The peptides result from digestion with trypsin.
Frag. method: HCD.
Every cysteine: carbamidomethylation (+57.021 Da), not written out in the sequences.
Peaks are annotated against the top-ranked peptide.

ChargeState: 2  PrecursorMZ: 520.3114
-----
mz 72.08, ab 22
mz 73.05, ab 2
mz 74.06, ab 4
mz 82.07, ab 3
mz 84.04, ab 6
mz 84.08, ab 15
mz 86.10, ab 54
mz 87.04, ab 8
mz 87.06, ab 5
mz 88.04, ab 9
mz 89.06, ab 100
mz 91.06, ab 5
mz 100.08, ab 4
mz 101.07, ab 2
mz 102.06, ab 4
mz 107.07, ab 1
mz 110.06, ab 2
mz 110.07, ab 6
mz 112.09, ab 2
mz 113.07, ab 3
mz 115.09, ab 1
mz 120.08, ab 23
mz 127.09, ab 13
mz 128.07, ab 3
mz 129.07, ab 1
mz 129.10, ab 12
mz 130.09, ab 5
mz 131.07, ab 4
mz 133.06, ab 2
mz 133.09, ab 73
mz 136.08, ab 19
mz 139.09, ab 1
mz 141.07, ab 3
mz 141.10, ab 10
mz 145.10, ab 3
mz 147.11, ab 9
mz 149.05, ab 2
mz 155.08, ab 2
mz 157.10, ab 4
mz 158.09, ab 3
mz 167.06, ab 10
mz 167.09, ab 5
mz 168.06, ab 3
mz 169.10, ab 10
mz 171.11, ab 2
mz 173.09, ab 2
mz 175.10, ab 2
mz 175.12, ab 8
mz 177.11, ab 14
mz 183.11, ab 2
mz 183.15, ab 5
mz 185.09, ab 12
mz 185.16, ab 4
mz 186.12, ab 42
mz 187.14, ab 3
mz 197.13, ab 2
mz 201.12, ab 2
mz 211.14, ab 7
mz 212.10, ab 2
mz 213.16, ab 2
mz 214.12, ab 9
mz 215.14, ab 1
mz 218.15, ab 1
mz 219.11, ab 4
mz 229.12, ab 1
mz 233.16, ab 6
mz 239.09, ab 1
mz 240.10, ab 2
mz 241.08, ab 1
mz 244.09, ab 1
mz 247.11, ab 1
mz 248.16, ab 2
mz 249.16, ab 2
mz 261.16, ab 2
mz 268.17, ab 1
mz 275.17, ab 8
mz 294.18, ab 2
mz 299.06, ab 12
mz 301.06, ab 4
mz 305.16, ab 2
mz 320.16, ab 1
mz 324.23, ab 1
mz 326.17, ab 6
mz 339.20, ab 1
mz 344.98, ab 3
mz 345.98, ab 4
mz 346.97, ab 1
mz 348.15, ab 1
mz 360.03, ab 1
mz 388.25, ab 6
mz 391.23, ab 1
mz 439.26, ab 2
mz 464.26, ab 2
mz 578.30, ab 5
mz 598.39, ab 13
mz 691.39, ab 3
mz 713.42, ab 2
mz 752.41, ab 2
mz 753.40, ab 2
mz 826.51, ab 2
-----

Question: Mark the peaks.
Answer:
m/z 72.08: imm(V)
m/z 84.08: imm(K-NH3)
m/z 86.10: imm(L/I)
m/z 87.06: a1
m/z 88.04: imm(D)
m/z 129.10: y1-H2O
m/z 130.09: y1-NH3
m/z 147.11: y1
m/z 186.12: a2
m/z 201.12: y2-NH3
m/z 214.12: b2
m/z 218.15: y2
m/z 275.17: y3
m/z 324.23: internal PLI
m/z 326.17: internal IDP
m/z 388.25: y4
m/z 439.26: internal IDPL
m/z 598.39: y6
m/z 713.42: y7
m/z 826.51: y8

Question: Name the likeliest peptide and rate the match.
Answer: NVIDPLIGAK - confident, 99%

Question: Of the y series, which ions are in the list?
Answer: y1, y2, y3, y4, y6, y7 and y8.

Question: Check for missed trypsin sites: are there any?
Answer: There are none.